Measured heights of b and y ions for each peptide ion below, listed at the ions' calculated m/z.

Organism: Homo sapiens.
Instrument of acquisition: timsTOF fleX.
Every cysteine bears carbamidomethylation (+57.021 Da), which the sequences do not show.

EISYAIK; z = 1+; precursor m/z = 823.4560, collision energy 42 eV
- 260.197   610 (y2)
- 330.166   198 (b3)
- 331.234   478 (y3)
- 493.229   382 (b4)
- 494.297   345 (y4)
- 564.266   999 (b5)
- 581.329   235 (y5)
- 677.350   264 (b6)

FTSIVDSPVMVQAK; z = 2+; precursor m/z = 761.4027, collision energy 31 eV
- 249.123   253 (b2)
- 336.155   322 (b3)
- 346.208   400 (y3)
- 445.277   258 (y4)
- 449.239   999 (b4)
- 548.308   268 (b5)
- 576.317   380 (y5)
- 663.335   643 (b6)
- 675.386   171 (y6)
- 750.367   288 (b7)
- 772.439   273 (y7)
- 859.471   682 (y8)
- 946.488   107 (b9)
- 974.498   580 (y9)
- 1073.566   424 (y10)
- 1077.529   112 (b10)
- 1176.597   190 (b11)
- 1186.650   44 (y11)
- 1273.682   317 (y12)

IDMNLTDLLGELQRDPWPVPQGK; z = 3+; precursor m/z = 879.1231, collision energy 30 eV
- 429.246   476 (y4)
- 454.753   999 (y8 2+)
- 474.202   491 (b4)
- 587.286   428 (b5)
- 625.367   547 (y6)
- 688.333   262 (b6)
- 803.920   547 (y14 2+)
- 860.462   190 (y15 2+)
- 864.435   523 (b15 2+)
- 908.499   491 (y8)
- 916.444   619 (b8)
- 917.005   579 (y16 2+)
- 974.518   349 (y17 2+)
- 1006.001   587 (b17 2+)
- 1025.042   547 (y18 2+)
- 1104.062   79 (b19 2+)
- 1138.605   214 (y20 2+)
- 1204.126   71 (y21 2+)
- 1261.639   412 (y22 2+)

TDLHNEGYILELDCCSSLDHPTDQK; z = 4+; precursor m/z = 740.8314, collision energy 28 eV
- 465.701   408 (b8 2+)
- 467.225   944 (b4)
- 520.754   573 (y9 2+)
- 522.243   512 (b9 2+)
- 578.785   402 (b10 2+)
- 581.268   274 (b5)
- 588.299   524 (y5)
- 643.307   999 (b11 2+)
- 644.285   390 (y11 2+)
- 699.849   341 (b12 2+)
- 710.310   432 (b6)
- 724.301   560 (y12 2+)
- 725.358   420 (y6)
- 757.362   505 (b13 2+)
- 767.332   165 (b7)
- 781.814   396 (y13 2+)
- 838.356   664 (y14 2+)
- 840.385   426 (y7)
- 902.877   798 (y15 2+)
- 930.395   469 (b8)
- 959.419   737 (y16 2+)
- 1015.962   408 (y17 2+)
- 1043.479   299 (b9)
- 1127.533   341 (y10)
- 1156.563   329 (b10)
- 1187.010   165 (b20 2+)
- 1285.606   335 (b11)

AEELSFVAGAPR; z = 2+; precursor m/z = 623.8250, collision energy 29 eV
- 201.087   278 (b2)
- 272.172   415 (y2)
- 330.130   501 (b3)
- 343.209   274 (y3)
- 400.230   365 (y4)
- 443.214   398 (b4)
- 471.267   386 (y5)
- 530.246   270 (b5)
- 570.336   319 (y6)
- 677.314   377 (b6)
- 717.404   526 (y7)
- 776.383   195 (b7)
- 804.436   999 (y8)
- 847.420   319 (b8)
- 904.441   286 (b9)
- 917.520   394 (y9)
- 975.478   83 (b10)
- 1046.563   245 (y10)

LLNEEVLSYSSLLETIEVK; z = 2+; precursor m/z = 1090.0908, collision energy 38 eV
- 246.181   791 (y2)
- 375.224   500 (y3)
- 488.308   566 (y4)
- 599.304   849 (b5)
- 698.372   999 (b6)
- 718.398   275 (y6)
- 811.456   541 (b7)
- 898.488   766 (b8)
- 1031.598   416 (y9)
- 1061.551   666 (b9)
- 1118.630   616 (y10)
- 1281.694   233 (y11)
- 1368.726   175 (y12)
- 1461.784   333 (b13)

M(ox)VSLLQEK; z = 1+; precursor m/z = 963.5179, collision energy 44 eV
- 404.214   517 (y3)
- 517.298   999 (y4)
- 560.311   640 (b5)
- 688.370   819 (b6)
- 717.414   674 (y6)
- 817.412   595 (b7)

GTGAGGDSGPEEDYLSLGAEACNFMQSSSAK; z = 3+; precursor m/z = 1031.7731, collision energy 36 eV
- 305.182   319 (y3)
- 392.214   232 (y4)
- 479.246   999 (y5)
- 516.205   378 (b7)
- 580.247   502 (y10 2+)
- 603.237   416 (b8)
- 607.305   497 (y6)
- 615.766   561 (y11 2+)
- 660.258   167 (b9)
- 680.287   367 (y12 2+)
- 715.806   481 (y13 2+)
- 738.345   373 (y7)
- 844.374   421 (y16 2+)
- 885.413   216 (y8)
- 886.354   308 (b11)
- 982.448   243 (y18 2+)
- 999.456   421 (y9)
- 1015.396   335 (b12)
- 1130.423   297 (b13)
- 1159.487   178 (y10)
- 1230.524   227 (y11)
- 1293.487   454 (b14)
- 1359.567   367 (y12)
- 1406.571   103 (b15)
- 1487.625   59 (y14)
- 1493.603   308 (b16)
- 1606.687   221 (b17)

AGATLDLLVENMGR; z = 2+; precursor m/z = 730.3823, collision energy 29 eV
- 232.140   323 (y2)
- 301.151   152 (b4)
- 363.181   162 (y3)
- 414.235   316 (b5)
- 477.224   411 (y4)
- 529.262   424 (b6)
- 606.266   999 (y5)
- 642.346   703 (b7)
- 705.335   950 (y6)
- 755.430   360 (b8)
- 818.419   566 (y7)
- 854.498   247 (b9)
- 931.503   370 (y8)
- 983.541   120 (b10)
- 1046.530   411 (y9)
- 1097.584   71 (b11)
- 1159.614   154 (y10)
- 1228.624   105 (b12)
- 1260.662   149 (y11)
- 1285.646   56 (b13)

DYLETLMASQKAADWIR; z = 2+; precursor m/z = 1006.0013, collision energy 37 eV
- 521.224   999 (b4)
- 622.272   602 (b5)
- 735.356   753 (b6)
- 1152.524   657 (b10)
- 1276.647   479 (y11)
- 1389.731   616 (y12)
- 1490.778   807 (y13)
- 1619.821   410 (y14)

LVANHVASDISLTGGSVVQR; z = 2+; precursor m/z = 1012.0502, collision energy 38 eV
- 535.299   471 (b5)
- 634.367   907 (b6)
- 705.404   689 (b7)
- 792.436   953 (b8)
- 803.437   850 (y8)
- 907.463   482 (b9)
- 1107.579   999 (b11)
- 1389.733   264 (y14)

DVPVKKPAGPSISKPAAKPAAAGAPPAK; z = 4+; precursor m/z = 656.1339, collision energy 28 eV
- 412.255   577 (y4)
- 425.743   666 (y10 2+)
- 540.314   320 (y6)
- 609.354   999 (y14 2+)
- 611.351   269 (y7)
- 667.414   269 (b6)
- 682.388   192 (y8)
- 716.917   557 (y16 2+)
- 751.440   403 (b15 2+)
- 753.425   211 (y9)
- 850.478   468 (y10)
- 886.525   698 (b18 2+)
- 894.012   640 (y20 2+)
- 929.531   525 (y21 2+)
- 935.051   544 (b19 2+)
- 978.057   429 (y22 2+)